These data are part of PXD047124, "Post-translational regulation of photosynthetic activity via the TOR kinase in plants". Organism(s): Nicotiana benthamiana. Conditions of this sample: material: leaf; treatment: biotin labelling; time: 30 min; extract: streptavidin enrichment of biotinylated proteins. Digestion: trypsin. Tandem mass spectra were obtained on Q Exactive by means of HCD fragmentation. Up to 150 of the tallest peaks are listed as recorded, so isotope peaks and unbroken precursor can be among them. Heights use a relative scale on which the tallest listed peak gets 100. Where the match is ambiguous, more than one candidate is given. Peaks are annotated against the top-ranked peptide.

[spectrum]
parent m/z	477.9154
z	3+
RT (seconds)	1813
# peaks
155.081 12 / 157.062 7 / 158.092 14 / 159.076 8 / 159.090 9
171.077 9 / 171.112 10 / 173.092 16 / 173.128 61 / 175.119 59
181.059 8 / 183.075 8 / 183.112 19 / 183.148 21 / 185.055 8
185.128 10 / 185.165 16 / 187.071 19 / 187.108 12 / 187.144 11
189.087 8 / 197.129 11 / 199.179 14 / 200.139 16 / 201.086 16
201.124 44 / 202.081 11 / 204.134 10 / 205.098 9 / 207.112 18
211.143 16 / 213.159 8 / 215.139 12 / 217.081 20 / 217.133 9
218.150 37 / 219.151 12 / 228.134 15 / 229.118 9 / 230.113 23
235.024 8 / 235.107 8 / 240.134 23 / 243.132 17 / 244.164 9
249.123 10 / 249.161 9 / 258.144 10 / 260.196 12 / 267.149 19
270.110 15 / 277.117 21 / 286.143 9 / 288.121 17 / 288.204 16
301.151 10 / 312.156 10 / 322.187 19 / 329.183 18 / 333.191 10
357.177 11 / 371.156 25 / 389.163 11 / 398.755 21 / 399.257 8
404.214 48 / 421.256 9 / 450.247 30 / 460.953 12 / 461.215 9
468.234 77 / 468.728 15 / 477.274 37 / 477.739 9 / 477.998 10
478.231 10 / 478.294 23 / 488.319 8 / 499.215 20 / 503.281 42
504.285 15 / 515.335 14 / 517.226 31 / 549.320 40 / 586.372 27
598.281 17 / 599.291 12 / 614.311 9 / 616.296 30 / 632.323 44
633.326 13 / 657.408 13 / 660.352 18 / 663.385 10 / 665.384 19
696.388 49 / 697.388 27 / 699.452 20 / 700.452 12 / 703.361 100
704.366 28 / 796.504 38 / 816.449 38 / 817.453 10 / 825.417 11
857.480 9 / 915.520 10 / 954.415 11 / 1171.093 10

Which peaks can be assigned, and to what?
218.150 [y2] | 404.214 [y4] | 503.281 [y5] | 632.323 [y6] | 703.361 [y7] | 816.449 [y8] | 915.520 [y9] | 217.081 [b2] | 288.121 [b3] | 389.163 [b4] | 517.226 [b5] | 616.296 [b6] | 200.139 [y2-H2O] | 201.124 [y2-NH3] | 329.183 [y3-H2O] | 614.311 [y6-H2O] | 270.110 [b3-H2O] | 371.156 [b4-H2O] | 499.215 [b5-H2O] | 598.281 [b6-H2O] | 189.087 [a2] | 301.151 [int. ATQ] | 357.177 [int. AEVG] | 219.151 [y2 13C] | 504.285 [y5 13C] | 633.326 [y6 13C] | 704.366 [y7 13C] | 817.453 [y8 13C]

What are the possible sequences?
TDATQVLAEVGEAK, very strong, 99%

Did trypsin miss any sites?
No.